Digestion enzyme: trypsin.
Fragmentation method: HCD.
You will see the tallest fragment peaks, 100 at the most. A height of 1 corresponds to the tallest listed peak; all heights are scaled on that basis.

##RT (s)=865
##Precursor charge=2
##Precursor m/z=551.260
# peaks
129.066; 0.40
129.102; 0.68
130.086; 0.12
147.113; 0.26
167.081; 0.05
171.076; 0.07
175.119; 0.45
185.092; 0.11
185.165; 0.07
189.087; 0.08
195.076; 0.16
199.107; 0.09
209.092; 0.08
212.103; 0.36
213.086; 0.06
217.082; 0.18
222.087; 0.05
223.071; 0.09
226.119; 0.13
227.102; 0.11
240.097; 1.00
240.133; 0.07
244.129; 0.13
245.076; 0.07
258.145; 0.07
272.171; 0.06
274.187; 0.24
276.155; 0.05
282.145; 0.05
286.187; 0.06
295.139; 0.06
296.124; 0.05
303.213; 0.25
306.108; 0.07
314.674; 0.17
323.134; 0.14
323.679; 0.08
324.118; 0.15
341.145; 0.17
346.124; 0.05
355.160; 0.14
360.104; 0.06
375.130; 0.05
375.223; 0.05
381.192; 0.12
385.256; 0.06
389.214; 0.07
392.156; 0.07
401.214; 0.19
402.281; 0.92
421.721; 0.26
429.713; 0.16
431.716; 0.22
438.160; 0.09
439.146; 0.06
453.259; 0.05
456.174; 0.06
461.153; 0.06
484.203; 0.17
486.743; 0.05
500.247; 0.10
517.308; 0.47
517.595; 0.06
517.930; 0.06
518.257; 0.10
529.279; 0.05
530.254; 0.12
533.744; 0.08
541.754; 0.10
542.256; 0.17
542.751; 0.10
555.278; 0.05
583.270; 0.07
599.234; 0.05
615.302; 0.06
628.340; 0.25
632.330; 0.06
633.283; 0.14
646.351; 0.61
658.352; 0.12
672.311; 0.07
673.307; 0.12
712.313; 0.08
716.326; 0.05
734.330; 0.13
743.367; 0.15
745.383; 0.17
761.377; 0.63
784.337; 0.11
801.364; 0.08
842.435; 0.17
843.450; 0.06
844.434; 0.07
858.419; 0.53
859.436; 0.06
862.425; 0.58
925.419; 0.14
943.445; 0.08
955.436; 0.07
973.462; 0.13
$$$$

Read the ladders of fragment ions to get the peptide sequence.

Taking the precursor at m/z 551.260 with its charge of 2+, we get a neutral mass of 1100.505 Da.

y series (read from the C-terminus; start 19.018, water plus a proton):
y1 147.113: +128.095 = K
y2 303.213: +156.100 = R
y3 402.281: +99.068 = V
y4 517.308: +115.027 = D
y5 646.351: +129.043 = E
y6 761.377: +115.026 = D
y7 862.425: +101.048 = T
Subtracting the last y ion from MH+: 239.09 = residues left unassigned

The b-ion series, read from the N-terminus, with a start of 1.007 (one proton):
b? 240.097: +239.090 = residues left unassigned
b? 341.145: +101.048 = T
b? 456.174: +115.029 = D

Putting the steps together: <gap 239.090>TDEDVRK. This is not a full sequence.

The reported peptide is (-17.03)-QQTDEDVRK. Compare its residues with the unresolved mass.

239.090 = (-17.03)-QQ (calculated 239.091)
Calculated mass 1100.510 Da; observed 1100.505 Da.

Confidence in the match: secure, 99%
Ions assigned:
  240.097 b2
  402.281 y3
  129.102 y1-H2O
  761.377 y6
  646.351 y5
  862.425 y7
  517.308 y4
  212.103 a2
  147.113 y1
  628.340 y5-H2O
  303.213 y2
  431.716 y7++
  217.082 internal TD
  542.256 precursor-H2O++
  341.145 b3
  314.674 y5-H2O++
  324.118 b3-NH3
  743.367 y6-H2O
  323.134 b3-H2O
  973.462 y8-NH3
  130.086 y1-NH3
  381.192 y6++
  500.247 internal EDVR
  542.751 precursor-NH3++
  438.160 b4-H2O
  223.071 b2-NH3
  323.679 y5++
  189.087 internal TD-CO
  245.076 internal DE
  286.187 y2-NH3
  385.256 y3-NH3
  439.146 b4-NH3
  456.174 b4
  461.153 internal TDED
  360.104 internal DED
  222.087 b2-H2O
  346.124 internal TDE
  486.743 y8-H2O++